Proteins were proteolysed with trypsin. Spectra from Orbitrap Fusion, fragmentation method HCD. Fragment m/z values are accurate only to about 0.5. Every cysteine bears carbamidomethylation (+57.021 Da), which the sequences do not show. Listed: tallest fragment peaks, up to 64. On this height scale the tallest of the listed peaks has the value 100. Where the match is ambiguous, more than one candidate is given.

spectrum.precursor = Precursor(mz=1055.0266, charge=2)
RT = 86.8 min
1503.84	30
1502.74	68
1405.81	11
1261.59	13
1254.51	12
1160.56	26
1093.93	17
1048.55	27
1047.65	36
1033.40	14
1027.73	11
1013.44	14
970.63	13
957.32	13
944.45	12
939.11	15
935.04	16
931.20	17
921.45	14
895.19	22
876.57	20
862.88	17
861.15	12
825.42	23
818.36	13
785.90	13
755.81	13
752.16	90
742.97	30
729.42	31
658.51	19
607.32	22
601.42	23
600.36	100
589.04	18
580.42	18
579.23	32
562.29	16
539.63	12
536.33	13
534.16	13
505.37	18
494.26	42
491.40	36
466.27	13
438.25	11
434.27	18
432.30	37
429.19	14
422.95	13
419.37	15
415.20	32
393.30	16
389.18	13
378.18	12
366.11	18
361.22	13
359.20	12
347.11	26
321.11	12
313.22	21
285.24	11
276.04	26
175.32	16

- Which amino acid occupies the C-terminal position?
  Arginine, R.

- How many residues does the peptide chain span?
  21 residues in total.

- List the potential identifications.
  ALAGFFPGSTIGNFEPGEAAR
Reliability: 99%

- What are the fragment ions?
  600.36 (y6), 729.42 (y7 +E), 876.57 (y8 +F), 1047.65 (y10 +GN), 1160.56 (y11 +I), 1261.59 (y12 +T), 1405.81 (y14 +GS), 1502.74 (y15 +P), 752.16 (y15++), 825.42 (y16++ +F), 313.22 (b4), 607.32 (b6 +FF), 429.19 (y4-NH3), 742.97 (y15-H2O++), 285.24 (a4), 432.30 (a5), 601.42 (y6 isotope), 1048.55 (y10 isotope), 1503.84 (y15 isotope)